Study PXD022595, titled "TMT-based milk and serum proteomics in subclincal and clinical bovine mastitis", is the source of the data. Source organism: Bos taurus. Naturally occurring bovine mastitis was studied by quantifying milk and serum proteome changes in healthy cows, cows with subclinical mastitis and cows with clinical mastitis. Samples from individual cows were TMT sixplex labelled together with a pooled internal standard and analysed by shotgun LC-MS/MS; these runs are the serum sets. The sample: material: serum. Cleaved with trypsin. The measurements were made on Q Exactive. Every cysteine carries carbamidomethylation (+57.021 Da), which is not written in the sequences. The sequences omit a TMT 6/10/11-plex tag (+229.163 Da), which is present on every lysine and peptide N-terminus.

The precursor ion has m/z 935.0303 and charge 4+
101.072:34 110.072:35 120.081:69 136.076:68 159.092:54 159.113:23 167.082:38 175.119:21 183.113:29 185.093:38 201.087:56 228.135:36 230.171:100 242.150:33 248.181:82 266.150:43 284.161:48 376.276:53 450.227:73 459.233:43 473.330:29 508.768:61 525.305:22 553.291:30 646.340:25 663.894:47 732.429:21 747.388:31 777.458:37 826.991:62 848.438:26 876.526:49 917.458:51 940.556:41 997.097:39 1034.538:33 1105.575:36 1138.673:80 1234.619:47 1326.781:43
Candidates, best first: {"ETWTTSVAEVQPSVLQVVNLPLVERPVCK": 0.90}
Theoretical neutral mass: 3736.0639 Da; Error: +7.5 ppm; Bonds covered: 15 of 28; Protein: Prothrombin (F2, P00735); Position in protein: 512-540; Measured neutral mass: 3736.092 Da; Order not shown by the fragments: E1-W3, S6-V7, V10-Q11, P12-V14, N19-L20, P21-R25, P26-C28
Identified fragments:
101.072 34 immonium Q
110.072 35 unknown
120.081 69 unknown
136.076 68 unknown
159.092 54 immonium W
159.113 23 unknown
167.082 38 PS-H2O internal
175.119 21 unknown
183.113 29 unknown
185.093 38 PS internal
201.087 56 AE internal
228.135 36 VQ internal
230.171 100 whole tag
242.150 33 LQ internal
248.181 82 unknown
266.150 43 PSV-H2O internal
284.161 48 PSV internal
376.276 53 y1
450.227 73 unknown
459.233 43 unknown
473.330 29 unknown
508.768 61 unknown
525.305 22 PSVLQ internal
553.291 30 unknown
646.340 25 b3
663.894 47 y9²⁺
732.429 21 y4
747.388 31 b4
777.458 37 y11²⁺
826.991 62 y12²⁺
848.438 26 b5
876.526 49 y13²⁺
917.458 51 b6-H2O
940.556 41 y14²⁺
997.097 39 y15²⁺
1034.538 33 b7
1105.575 36 b8
1138.673 80 y18²⁺
1234.619 47 b9
1326.781 43 y9